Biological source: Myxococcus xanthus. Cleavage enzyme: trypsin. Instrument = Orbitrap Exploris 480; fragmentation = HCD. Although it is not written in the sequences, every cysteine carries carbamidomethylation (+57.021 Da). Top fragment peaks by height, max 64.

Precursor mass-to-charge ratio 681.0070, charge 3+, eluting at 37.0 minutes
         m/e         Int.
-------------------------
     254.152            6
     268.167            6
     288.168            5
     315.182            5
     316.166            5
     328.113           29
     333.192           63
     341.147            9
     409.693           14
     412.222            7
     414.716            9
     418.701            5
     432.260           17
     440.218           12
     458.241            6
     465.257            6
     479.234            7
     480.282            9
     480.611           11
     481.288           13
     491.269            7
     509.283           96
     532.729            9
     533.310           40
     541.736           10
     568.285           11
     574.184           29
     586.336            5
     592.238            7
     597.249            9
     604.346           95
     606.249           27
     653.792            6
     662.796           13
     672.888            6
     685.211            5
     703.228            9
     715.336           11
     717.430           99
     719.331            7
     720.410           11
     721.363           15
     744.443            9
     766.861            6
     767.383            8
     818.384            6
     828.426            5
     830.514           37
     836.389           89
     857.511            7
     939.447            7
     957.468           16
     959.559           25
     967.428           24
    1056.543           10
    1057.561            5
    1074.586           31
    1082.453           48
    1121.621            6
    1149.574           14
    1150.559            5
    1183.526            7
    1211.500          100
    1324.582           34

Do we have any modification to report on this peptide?
No, nothing to report.

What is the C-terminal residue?
K, that is, lysine.

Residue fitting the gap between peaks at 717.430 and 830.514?
Gap: 113.084 | Match: leucine or isoleucine (L/I) | Residue mass: 113.084

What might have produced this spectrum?
RGPPTPDDMDELLATVWK
Posterior probability: 0.99

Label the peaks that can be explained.
| m/z | ion |
|---|---|
| 315.182 | y2-H2O |
| 316.166 | y2-NH3 |
| 328.113 | int(PDD) |
| 333.192 | y2 |
| 409.693 | b8-H2O²⁺ |
| 418.701 | b8²⁺ |
| 432.260 | y3 |
| 458.241 | int(ATVW) |
| 480.282 | y8²⁺ |
| 481.288 | a5 |
| 491.269 | b5-H2O |
| 509.283 | b5 |
| 532.729 | b10-H2O²⁺ |
| 533.310 | y4 |
| 541.736 | b10²⁺ |
| 574.184 | int(PDDMD) |
| 586.336 | y5-H2O |
| 597.249 | b11-H2O²⁺ |
| 604.346 | y5 |
| 606.249 | b11²⁺ |
| 653.792 | b12-H2O²⁺ |
| 662.796 | b12²⁺ |
| 703.228 | int(PDDMDE) |
| 717.430 | y6 |
| 719.331 | b13²⁺ |
| 721.363 | b7 |
| 766.861 | y13²⁺ |
| 818.384 | b8-H2O |
| 830.514 | y7 |
| 836.389 | b8 |
| 939.447 | b17-NH3²⁺ |
| 959.559 | y8 |
| 967.428 | b9 |
| 1057.561 | y9-NH3 |
| 1074.586 | y9 |
| 1082.453 | b10 |
| 1211.500 | b11 |
| 1324.582 | b12 |

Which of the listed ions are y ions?
y2, y3, y4, y5, y6, y7, y8, y9 and y13.

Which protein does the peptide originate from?
Cyclic nucleotide-binding domain protein (MXAN_6248, Q1CYZ6), residues 321 to 338.